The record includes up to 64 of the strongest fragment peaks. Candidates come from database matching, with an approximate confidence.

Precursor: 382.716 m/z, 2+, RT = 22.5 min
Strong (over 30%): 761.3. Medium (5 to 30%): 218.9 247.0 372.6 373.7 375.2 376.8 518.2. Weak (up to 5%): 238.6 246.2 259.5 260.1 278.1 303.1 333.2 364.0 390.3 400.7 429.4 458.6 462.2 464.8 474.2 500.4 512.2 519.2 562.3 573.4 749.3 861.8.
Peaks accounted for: b_3 = 375.2 | y_5 = 518.2 | prec-H2O++ = 373.7 | b_2 = 247.0 | a_2 = 218.9 | y_3 = 303.1 | y_6++ = 333.2 | b_4 = 462.2 | b_5 = 519.2 | a_6 = 562.3 | y_2 = 246.2
Likeliest peptide: VFQSGAR, probability 0.99
Modified residues: none
Elemental formula: C33H53N11O10
Monoisotopic mass: 763.3977 Da
Explained intensity: 42%
Bonds covered: 5 of 6
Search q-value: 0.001
Protein: Cyclic nucleotide-binding domain-containing protein (dnm_034430, A0A975BL31)
Protein positions: 32-38
Organism: Desulfonema magnum

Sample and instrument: The biological source of the sample is Desulfonema magnum str. Montpellier. Cell pellets lysed in urea/thiourea buffer, reduced, alkylated, in-solution trypsin digest (1 µg); nanoLC trap-column with 25 cm C18 column, 240 min gradient; captive spray ESI, amaZon speed ETD ion trap, positive mode, top-20 MS/MS. Recorded for this sample: material: cells; medium: malate; extract: whole-cell lysate, in-solution tryptic digest (shotgun). The proteins had been digested by trypsin. The peptides were measured on Bruker Daltonics amaZon series. Fragments were measured at unit resolution, so match them within 0.5 m/z.